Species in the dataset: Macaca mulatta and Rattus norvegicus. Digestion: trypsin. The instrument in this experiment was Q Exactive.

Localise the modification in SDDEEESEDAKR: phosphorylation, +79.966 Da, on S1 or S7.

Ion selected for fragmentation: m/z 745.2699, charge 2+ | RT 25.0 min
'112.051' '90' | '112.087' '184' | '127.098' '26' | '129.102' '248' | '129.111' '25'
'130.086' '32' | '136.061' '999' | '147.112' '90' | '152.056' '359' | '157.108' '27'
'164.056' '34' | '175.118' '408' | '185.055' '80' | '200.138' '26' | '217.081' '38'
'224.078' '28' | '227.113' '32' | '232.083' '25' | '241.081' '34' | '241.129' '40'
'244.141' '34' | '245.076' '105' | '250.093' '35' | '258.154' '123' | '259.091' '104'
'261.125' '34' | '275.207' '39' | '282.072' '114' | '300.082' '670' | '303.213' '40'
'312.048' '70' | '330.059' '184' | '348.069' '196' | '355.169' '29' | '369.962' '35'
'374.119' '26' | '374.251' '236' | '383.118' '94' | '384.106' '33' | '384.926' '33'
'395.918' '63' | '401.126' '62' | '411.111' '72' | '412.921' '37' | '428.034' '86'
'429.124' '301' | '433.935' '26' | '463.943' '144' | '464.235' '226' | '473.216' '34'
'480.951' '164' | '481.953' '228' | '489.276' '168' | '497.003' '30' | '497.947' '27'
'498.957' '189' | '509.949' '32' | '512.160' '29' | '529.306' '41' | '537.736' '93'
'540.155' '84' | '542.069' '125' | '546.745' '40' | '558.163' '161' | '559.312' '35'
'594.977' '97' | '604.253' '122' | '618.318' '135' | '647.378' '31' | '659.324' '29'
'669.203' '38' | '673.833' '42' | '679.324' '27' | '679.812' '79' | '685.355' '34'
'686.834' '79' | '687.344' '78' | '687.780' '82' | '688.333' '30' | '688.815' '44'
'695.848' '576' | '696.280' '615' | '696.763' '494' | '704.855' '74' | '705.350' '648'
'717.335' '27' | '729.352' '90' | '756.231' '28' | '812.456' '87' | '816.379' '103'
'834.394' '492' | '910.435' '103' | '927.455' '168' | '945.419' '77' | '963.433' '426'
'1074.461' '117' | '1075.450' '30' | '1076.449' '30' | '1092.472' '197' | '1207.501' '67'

y6 at 705.350, y7 at 834.394 and y8 at 963.433 will fit S1 but will not fit S7. It is on S1, making the peptide S[Phospho]DDEEESEDAKR.

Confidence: firm
Ion assignments:
112.087 R-NH3 immonium
157.108 y1-H2O
175.118 y1
185.055 b2-H3PO4
200.138 int. AK
217.081 int. ES
241.081 int. EE-H2O
245.076 int. DE
259.091 int. EE
300.082 b3-H3PO4
303.213 y2
374.119 int. DEE
374.251 y3
429.124 b4-H3PO4
473.216 y8-H2O(2+)
489.276 y4
537.736 y9-H2O(2+)
546.745 y9(2+)
558.163 b5-H3PO4
604.253 y10(2+)
618.318 y5
687.344 y6-H2O
696.280 precursor-H3PO4(2+)
705.350 y6
816.379 y7-H2O
834.394 y7
945.419 y8-H2O
963.433 y8
1074.461 y9-H2O
1075.450 y9-NH3
1076.449 y9-NH3 iso1
1092.472 y9
1207.501 y10